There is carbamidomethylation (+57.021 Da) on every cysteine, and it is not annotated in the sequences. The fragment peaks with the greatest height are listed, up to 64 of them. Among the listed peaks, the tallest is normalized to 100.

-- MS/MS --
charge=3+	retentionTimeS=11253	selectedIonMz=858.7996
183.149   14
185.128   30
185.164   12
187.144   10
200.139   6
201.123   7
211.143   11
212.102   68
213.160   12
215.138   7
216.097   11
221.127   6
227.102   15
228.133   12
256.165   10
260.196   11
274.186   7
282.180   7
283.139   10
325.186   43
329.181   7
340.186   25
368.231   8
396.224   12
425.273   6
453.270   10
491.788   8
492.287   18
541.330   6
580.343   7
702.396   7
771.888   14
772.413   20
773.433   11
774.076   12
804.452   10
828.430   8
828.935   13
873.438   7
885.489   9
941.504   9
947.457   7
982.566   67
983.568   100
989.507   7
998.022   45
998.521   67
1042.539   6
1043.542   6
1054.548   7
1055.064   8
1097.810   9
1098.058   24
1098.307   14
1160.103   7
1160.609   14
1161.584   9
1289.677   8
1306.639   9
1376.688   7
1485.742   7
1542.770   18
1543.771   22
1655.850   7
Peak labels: [(185.128, "b(2)"), (256.165, "b(3)"), (260.196, "y(2)"), (580.343, "b(6)"), (771.888, "y(15)(2+)"), (804.452, "y(7)"), (828.430, "y(16)(2+)"), (828.935, "y(16)(2+) M+1"), (941.504, "y(8)"), (989.507, "y(19)-NH3(2+)"), (998.022, "y(19)(2+)"), (998.521, "y(19)(2+) M+1"), (1042.539, "y(9)"), (1043.542, "y(9) M+1"), (1054.548, "y(20)(2+)"), (1160.103, "y(22)(2+)"), (1160.609, "y(22)(2+) M+1"), (1485.742, "y(14)"), (1542.770, "y(15)"), (1543.771, "y(15) M+1"), (1655.850, "y(16)")]
Rank 1: AIAPNLPELIGGSADLTHSNLTELK, highly likely, 90%
Mods: none
Theoretical neutral mass: 2573.3701 Da
Explained intensity: 32%
Backbone bonds with an ion: 11 of 24
Measured neutral mass: 2573.377 Da

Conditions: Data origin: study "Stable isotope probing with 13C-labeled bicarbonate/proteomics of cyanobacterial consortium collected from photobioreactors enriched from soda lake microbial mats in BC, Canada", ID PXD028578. Cell pellets lysed in SDT buffer with bead beating and heating; FASP tryptic digestion; nanoLC on 50 cm PepMap C18 column, 260 min gradient, Q Exactive Plus Orbitrap; 13C/12C of peptides by Calis-p. Experimental condition: organism: cyanobacterial consortium (Candidatus Phormidium alkaliphilum with heterotrophic bacteria); material: cell pellet; treatment: 13C-bicarbonate (2% 13C); setting: stirred photobioreactor, 16:8 h light:dark. Digest: trypsin. Ion dissociation was performed by HCD.